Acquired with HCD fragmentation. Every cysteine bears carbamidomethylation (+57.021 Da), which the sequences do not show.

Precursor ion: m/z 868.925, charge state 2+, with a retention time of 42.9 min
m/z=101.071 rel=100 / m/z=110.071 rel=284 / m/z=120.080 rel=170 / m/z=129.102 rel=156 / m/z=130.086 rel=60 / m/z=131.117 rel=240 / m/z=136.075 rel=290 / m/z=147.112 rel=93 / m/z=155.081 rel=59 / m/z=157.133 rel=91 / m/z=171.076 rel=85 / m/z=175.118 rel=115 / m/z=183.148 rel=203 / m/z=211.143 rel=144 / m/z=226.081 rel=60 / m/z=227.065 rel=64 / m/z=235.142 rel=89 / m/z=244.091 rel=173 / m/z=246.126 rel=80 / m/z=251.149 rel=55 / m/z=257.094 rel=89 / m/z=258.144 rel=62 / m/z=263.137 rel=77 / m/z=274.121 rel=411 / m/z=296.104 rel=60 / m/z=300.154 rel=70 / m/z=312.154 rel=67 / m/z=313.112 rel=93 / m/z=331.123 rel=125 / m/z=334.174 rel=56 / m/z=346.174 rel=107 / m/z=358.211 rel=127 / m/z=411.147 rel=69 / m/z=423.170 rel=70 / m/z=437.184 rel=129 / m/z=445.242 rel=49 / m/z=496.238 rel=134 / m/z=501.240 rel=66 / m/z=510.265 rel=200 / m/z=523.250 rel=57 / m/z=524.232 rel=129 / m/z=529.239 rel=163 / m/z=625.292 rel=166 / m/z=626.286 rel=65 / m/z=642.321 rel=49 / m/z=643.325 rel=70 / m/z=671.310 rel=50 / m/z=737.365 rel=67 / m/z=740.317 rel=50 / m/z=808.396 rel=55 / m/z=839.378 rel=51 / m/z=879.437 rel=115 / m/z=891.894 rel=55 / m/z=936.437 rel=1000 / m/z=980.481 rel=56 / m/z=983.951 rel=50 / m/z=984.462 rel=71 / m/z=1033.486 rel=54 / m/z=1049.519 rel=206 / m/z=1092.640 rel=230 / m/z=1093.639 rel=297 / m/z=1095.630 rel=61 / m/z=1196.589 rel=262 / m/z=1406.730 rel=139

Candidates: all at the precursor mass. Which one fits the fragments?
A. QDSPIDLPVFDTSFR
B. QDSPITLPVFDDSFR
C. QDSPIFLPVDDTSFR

C, namely QDSPIFLPVDDTSFR.

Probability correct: 99%
Peak annotations:
mz,ion
936.437,y8
1196.589,y10
1049.519,y9
510.265,y4
244.091,b2
120.080,immonium F
625.292,y5
1406.730,y12
524.232,b5-NH3
358.211,internal-PIF
331.123,b3
175.118,y1
101.071,a1
313.112,b3-H2O
411.147,b4-NH3
312.154,internal-PVD
227.065,b2-NH3
226.081,b2-H2O
523.250,b5-H2O
839.378,y7
740.317,y6
445.242,internal-SPIF